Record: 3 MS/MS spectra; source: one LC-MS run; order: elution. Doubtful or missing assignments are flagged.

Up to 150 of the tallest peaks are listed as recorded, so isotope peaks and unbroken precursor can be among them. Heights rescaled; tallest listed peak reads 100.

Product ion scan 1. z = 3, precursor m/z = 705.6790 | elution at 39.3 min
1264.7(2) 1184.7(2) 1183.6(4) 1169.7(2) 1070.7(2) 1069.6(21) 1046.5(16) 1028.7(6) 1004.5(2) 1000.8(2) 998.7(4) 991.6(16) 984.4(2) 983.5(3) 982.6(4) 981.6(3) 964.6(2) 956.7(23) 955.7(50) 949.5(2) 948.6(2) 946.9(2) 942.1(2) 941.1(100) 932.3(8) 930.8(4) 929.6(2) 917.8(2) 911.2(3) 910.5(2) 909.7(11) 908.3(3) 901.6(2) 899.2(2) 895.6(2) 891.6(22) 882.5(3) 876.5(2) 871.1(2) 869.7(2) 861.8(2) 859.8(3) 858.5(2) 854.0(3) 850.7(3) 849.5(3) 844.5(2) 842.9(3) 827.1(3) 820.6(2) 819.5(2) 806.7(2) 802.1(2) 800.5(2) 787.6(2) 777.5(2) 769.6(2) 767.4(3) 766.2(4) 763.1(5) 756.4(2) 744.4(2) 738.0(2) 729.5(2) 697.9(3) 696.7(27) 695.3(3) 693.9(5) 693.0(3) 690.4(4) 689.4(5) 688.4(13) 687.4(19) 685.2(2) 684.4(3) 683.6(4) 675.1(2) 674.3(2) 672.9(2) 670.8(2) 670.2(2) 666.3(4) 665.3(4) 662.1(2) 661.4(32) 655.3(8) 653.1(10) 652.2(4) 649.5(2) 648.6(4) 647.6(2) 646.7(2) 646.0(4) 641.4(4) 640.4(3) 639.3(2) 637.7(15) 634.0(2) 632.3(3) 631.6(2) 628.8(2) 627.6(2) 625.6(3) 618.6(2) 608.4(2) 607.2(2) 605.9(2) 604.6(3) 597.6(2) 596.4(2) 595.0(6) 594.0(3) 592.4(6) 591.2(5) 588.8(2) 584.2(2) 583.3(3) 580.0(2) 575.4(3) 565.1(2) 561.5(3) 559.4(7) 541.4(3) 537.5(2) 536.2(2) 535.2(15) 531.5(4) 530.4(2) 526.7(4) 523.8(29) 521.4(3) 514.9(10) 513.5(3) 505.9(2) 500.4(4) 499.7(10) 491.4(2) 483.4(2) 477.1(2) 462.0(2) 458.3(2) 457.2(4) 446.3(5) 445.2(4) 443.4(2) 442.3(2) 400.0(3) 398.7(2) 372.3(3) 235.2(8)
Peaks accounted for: y2 235.2, y7 820.6, y9 1046.5, y9^2+ 523.8, b5 641.4, b8 998.7, b8^2+ 499.7, b9 1069.6, b9^2+ 535.2, b15^2+ 891.6, b16^2+ 941.1, b17^2+ 991.6, b17^3+ 661.4, y9-H2O^2+ 514.9, a3 372.3, b9 isotope 1070.7
Leading candidate: [Carbamidomethyl]-KVDLQQNDAPETQKEVTD
Match confidence: uncertain, 40%
Next best: K[Carbamidomethyl]VDLQQNDAPETQKEVTD - outside chance, 15%; KVD[Carbamidomethyl]LQQNDAPETQKEVTD - outside chance, 5%; KVDLQQND[Carbamidomethyl]APETQKEVTD - outside chance, 5%

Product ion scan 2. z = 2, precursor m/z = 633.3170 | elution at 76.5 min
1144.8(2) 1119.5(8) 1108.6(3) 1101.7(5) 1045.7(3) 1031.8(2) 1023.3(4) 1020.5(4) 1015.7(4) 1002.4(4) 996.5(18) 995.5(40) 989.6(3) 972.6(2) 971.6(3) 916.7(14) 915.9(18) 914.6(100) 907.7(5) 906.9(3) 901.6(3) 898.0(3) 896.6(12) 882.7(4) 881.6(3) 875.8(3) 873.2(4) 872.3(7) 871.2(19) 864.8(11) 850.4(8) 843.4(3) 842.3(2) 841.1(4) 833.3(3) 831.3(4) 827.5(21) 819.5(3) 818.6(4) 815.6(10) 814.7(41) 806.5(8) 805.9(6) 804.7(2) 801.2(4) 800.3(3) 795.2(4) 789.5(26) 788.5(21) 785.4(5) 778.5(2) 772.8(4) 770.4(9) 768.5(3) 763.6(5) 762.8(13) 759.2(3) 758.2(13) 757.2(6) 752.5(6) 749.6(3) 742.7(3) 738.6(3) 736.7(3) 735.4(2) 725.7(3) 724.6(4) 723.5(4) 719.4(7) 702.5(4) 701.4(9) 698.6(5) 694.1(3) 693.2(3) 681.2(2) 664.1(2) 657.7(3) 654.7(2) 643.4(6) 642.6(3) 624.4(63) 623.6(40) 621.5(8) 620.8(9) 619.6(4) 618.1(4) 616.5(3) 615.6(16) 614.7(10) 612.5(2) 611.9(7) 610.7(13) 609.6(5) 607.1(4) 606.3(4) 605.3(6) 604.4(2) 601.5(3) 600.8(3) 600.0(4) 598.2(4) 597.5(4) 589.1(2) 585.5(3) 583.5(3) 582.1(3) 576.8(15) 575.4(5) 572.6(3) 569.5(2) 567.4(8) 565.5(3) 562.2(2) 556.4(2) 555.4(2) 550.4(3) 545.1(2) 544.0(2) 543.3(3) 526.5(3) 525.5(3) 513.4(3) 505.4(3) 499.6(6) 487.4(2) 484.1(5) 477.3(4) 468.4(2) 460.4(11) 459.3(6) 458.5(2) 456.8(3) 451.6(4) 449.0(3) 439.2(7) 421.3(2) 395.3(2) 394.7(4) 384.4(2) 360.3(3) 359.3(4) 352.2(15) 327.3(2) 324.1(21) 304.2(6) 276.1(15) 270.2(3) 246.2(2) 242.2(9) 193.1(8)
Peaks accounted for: y2 246.2, y3 359.3, y4 460.4, y5 623.6, y6 770.4, y7 827.5, y8 914.6, y9 1045.7, b2 352.2, b3 439.2, b5 643.4, b6 806.5, b8 1020.5, b9 1119.5, y6-H2O 752.5, y8-H2O 896.6, a1 193.1, a2 324.1, precursor-H2O^2+ 624.4
Leading candidate: [Carbamidomethyl]-YMSGFYTIVK
Match confidence: probable, 85%
Next best: n/a

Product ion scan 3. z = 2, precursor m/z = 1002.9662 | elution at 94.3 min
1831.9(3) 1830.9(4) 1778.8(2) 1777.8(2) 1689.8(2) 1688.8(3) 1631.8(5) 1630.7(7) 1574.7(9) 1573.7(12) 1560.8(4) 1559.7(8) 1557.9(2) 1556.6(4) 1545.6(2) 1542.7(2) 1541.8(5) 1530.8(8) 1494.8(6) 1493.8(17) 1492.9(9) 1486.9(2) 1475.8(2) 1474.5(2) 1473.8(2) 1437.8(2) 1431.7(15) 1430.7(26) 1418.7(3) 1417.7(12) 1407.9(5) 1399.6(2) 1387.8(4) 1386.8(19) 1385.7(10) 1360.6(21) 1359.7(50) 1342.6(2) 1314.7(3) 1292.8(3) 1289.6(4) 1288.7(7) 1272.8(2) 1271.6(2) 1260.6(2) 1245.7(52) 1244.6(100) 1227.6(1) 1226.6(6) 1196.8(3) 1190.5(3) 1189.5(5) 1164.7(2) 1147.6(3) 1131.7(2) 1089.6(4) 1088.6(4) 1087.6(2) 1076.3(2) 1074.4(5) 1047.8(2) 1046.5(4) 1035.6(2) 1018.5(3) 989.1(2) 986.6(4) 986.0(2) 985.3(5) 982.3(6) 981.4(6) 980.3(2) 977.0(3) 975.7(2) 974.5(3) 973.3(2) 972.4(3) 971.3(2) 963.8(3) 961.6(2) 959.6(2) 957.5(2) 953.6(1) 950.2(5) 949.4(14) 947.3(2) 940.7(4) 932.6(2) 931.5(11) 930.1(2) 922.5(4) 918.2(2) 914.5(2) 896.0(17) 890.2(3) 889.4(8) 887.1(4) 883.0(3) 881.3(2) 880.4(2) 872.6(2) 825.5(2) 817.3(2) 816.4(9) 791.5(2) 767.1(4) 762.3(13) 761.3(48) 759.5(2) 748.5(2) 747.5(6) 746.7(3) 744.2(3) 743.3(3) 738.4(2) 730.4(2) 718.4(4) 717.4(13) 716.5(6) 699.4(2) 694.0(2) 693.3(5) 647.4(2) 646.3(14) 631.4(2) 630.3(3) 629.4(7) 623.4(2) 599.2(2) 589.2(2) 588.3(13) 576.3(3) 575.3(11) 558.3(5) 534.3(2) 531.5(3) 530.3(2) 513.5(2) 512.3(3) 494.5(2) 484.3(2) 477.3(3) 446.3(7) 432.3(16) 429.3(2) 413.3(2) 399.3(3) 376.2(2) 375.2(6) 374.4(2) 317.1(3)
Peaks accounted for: y3 317.1, y4 432.3, y6 588.3, y7 717.4, y8 816.4, y9 931.5, y11 1147.6, y12 1244.6, y13 1359.7, y14 1430.7, y15 1559.7, y16 1630.7, y17^2+ 889.4, b3 375.2, b4 446.3, b5 575.3, b6 646.3, b7 761.3, b11 1189.5, b12 1288.7, b13 1417.7, b15 1573.7, b16 1688.8, b18 1830.9, y12-H2O 1226.6, y13-NH3 1342.6, y15-H2O 1541.8, b3 isotope 376.2, b5 isotope 576.3, y6 isotope 589.2, b6 isotope 647.4, y7 isotope 718.4, b7 isotope 762.3, y8 isotope 817.3, y9 isotope 932.6, b11 isotope 1190.5, y12 isotope 1245.7, b12 isotope 1289.6, y13 isotope 1360.6, b13 isotope 1418.7, y14 isotope 1431.7, y15 isotope 1560.8, b15 isotope 1574.7, y16 isotope 1631.8, b16 isotope 1689.8, b18 isotope 1831.9
Leading candidate: [Carbamidomethyl]-LGFAEADPTDDVEGVDAAR
Match confidence: probable, 85%
Next best: n/a

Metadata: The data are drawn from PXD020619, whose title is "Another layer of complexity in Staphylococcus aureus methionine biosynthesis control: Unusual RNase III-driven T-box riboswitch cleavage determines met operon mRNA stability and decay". This one is from Staphylococcus aureus subsp. aureus str. Newman. Recorded for this sample: strain: Newman; material: cells; medium: chemically defined medium without methionine; treatment: methionine addition after methionine deprivation; dose: 10 mM methionine; time: 240 min after methionine addition; method: Orbitrap Elite, label-free. Protease for the digest: trypsin. The experiment used CID for fragmentation. MS2 resolution: low (0.5 m/z tolerance).